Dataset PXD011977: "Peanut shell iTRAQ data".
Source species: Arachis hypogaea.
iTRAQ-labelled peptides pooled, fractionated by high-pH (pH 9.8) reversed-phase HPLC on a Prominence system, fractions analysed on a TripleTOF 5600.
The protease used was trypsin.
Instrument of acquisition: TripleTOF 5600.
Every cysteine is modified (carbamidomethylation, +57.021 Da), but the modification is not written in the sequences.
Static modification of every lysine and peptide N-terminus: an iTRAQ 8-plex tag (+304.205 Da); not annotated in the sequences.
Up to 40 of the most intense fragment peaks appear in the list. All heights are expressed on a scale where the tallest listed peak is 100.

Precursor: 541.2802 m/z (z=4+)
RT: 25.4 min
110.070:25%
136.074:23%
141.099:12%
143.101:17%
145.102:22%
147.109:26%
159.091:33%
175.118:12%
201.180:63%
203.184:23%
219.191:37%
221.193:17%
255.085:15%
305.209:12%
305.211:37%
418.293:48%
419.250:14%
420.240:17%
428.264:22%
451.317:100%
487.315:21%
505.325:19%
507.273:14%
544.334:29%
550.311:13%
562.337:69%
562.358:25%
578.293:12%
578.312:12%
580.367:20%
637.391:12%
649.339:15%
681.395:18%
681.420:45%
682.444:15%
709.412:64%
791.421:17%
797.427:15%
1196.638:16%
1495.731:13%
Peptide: MGTLIDRFDEHDGPVR
Assignment confidence: 60%
Other candidates: none in contention
Observed mass: 2161.092 Da
Peak labels: 110.070 = H immonium; 175.118 = y1; 305.211 = intact tag; 428.264 = y4